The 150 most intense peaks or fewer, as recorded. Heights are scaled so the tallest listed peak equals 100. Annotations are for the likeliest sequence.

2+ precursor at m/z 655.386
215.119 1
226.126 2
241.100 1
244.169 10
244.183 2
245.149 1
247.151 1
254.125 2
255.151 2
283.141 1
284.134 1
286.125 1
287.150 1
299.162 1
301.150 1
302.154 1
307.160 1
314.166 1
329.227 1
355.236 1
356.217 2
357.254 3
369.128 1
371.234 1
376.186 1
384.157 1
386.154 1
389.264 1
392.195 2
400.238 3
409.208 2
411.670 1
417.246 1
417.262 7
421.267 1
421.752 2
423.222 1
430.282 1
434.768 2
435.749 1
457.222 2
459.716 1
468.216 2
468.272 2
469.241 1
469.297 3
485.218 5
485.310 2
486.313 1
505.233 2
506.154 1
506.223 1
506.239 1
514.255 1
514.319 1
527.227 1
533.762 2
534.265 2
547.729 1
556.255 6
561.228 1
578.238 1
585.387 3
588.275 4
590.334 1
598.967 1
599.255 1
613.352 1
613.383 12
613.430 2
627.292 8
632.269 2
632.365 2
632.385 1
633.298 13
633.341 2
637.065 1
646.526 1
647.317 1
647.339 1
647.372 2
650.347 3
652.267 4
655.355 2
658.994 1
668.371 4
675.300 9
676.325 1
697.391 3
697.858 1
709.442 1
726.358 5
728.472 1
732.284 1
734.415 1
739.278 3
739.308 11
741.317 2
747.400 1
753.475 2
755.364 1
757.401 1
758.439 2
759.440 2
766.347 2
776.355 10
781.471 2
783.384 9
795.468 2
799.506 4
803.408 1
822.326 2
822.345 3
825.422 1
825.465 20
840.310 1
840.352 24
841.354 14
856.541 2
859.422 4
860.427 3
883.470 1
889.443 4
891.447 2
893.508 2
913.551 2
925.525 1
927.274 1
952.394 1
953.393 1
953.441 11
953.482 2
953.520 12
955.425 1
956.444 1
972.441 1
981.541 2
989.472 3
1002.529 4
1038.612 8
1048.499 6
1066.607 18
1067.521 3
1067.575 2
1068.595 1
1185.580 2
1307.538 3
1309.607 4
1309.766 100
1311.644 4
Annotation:
244.169: y2 +PK
357.254: y3 +L
485.310: y4 +Q
697.391: y6 +PD
893.508: y8 +PV
417.262: b3 +LFR
514.319: b4 +P
613.383: b5 +V
825.465: b7 +PD
953.520: b8 +Q
1066.607: b9 +L
590.334: y10-NH3^2
400.238: b3-NH3
389.264: a3
585.387: a5
925.525: a8
1038.612: a9
1309.766: p
409.208: int. PVPD
486.313: y4 13C
Best match: LFRPVPDQLPK, probability 99%
Calculated monoisotopic mass: 1308.7554 Da
Intensity explained: 39%
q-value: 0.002
Observed mass: 1308.757 Da

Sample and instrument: Protease for the digest: trypsin. Data were collected on timsTOF Pro.